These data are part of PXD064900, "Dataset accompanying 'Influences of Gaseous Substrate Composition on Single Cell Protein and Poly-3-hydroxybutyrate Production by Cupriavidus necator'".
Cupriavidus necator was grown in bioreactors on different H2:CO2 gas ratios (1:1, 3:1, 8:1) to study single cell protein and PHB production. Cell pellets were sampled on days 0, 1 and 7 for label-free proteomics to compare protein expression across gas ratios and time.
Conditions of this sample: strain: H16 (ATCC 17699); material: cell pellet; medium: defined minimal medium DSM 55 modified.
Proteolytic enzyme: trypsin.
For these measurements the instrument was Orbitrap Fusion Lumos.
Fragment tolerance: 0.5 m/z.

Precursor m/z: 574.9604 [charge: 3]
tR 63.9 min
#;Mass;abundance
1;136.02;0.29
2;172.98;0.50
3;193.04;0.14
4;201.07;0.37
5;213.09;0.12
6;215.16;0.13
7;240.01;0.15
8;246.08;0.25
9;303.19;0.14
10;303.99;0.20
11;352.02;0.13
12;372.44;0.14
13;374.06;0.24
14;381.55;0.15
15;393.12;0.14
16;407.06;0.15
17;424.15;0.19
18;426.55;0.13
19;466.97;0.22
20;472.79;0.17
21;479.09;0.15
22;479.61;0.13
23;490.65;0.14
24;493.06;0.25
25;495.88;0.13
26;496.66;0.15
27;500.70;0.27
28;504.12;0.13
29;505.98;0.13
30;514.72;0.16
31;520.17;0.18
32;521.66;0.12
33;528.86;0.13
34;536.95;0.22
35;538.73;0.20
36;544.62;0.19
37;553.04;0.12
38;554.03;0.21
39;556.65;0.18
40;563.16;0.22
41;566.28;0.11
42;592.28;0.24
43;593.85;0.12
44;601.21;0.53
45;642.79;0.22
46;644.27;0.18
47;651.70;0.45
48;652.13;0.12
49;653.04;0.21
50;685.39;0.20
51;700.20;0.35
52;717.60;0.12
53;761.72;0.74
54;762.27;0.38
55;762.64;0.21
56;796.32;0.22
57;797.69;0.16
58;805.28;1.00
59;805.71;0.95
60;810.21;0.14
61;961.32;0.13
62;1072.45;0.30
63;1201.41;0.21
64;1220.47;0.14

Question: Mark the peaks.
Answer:
303.19	y2 +QR
374.06	y3 +A
601.21	y5 +NI
700.20	y6 +V
479.09	y8^2 +EK
1072.45	y9 +D
536.95	y9^2
1201.41	y10 +E
651.70	y11^2 +T
761.72	y13^2 +GY
805.28	y14^2 +S
201.07	b2 +LS
240.01	b3-H2O
504.12	b5-H2O
172.98	a2
393.12	a4
136.02	Y immonium

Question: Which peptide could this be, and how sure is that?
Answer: LSGYTEDEKVNIAQR
Est. probability: 0.99